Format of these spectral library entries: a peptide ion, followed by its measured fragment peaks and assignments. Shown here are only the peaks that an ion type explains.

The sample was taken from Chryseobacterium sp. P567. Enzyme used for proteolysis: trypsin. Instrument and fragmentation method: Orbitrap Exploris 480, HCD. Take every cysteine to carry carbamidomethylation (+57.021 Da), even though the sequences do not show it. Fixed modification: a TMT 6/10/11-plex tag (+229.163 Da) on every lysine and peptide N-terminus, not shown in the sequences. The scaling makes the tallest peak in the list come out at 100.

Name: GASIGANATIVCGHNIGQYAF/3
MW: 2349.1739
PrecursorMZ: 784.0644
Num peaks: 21
110.07 23 imm H
120.08 30 imm F
136.08 100 imm Y
166.09 26 y1
230.17 44 intact tag
237.12 13 y2
445.26 10 b3
558.34 15 b4
615.37 25 b5
769.90 9 b14^2
800.44 17 b7
826.92 26 b15^2
871.48 10 b8
883.46 11 b16^2
911.97 12 b17^2
912.47 15 b17^2+i
954.52 16 b9-H2O
972.53 14 b9
976.00 13 b18^2
1085.61 11 b10
1184.68 11 b11
Confidence: 99%

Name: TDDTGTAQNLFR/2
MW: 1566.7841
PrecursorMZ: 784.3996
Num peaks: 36
112.09 6 imm R-NH3
120.08 17 imm F
158.09 13 y1-NH3
175.12 62 y1
200.10 5 AQ internal
230.17 67 intact tag
243.11 8 QN internal
303.22 13 a1
305.16 21 y2-NH3
322.19 10 y2
331.22 22 b1
418.25 6 a2
435.27 7 y3
446.25 50 b2
532.29 10 y4-NH3
549.31 10 y4
561.27 86 b3
662.32 15 b4
677.37 7 y5
719.34 19 b5
748.41 10 y6
775.39 44 parent-H2O^2
802.37 14 b6-H2O
820.39 28 b6
849.45 8 y7
873.41 6 b7-H2O
891.42 31 b7
906.48 19 y8
1007.53 100 y9
1019.48 29 b8
1105.53 11 y10-NH3
1122.55 54 y10
1133.53 39 b9
1237.58 29 y11
1246.61 18 b10
1393.67 18 b11
Confidence: 99%